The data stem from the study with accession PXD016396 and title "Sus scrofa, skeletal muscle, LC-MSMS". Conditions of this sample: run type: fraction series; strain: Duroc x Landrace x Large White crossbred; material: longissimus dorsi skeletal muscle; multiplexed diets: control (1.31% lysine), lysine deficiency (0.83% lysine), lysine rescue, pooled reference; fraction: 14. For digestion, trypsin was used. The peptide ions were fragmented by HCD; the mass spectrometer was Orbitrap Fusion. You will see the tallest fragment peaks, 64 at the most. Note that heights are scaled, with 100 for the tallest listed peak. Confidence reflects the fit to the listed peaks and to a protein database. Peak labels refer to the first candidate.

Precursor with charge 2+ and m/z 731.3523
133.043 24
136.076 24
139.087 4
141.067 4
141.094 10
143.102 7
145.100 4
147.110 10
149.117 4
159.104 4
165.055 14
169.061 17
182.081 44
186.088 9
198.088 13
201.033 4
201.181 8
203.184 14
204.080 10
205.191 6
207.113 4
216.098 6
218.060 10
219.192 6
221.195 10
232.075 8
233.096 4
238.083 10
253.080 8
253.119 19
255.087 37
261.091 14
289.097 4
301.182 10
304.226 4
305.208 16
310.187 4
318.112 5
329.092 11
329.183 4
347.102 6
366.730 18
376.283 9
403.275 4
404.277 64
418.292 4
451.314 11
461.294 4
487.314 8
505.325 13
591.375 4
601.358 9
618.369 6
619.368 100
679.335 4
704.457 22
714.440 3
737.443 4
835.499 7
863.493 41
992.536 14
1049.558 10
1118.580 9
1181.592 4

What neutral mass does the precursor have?
Applying (m/z − 1.00728) × 2 yields 1460.690 Da.

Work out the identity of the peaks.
{"619.368": "b3", "404.277": "b1", "182.081": "y1", "863.493": "b5", "133.043": "immonium C(cam)", "136.076": "immonium Y", "253.119": "y2", "992.536": "b6", "261.091": "ME internal", "505.325": "b2", "198.088": "TN-H2O internal", "329.092": "EGC[Carbamidomethyl]-H2O internal", "1049.558": "b7", "204.080": "C[Carbamidomethyl]A-CO internal", "218.060": "GC[Carbamidomethyl] internal", "376.283": "a1", "601.358": "b3-H2O", "232.075": "C[Carbamidomethyl]A internal", "487.314": "b2-H2O", "835.499": "a5", "216.098": "TN internal", "347.102": "EGC[Carbamidomethyl] internal", "318.112": "MEG internal", "591.375": "a3", "329.183": "TNL internal", "289.097": "GC[Carbamidomethyl]A internal", "233.096": "ME-CO internal", "714.440": "b4-H2O"}

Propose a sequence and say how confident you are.
[iTRAQ8plex]-VTNLMEGC[Carbamidomethyl]AY (99%)

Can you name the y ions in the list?
y1 and y2.

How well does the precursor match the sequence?
Theoretical m/z 731.3546; mass error -3.1 ppm.

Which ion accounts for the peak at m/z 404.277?
The identity of the m/z 404.277 peak is b1: the first residue (V), charge 1+.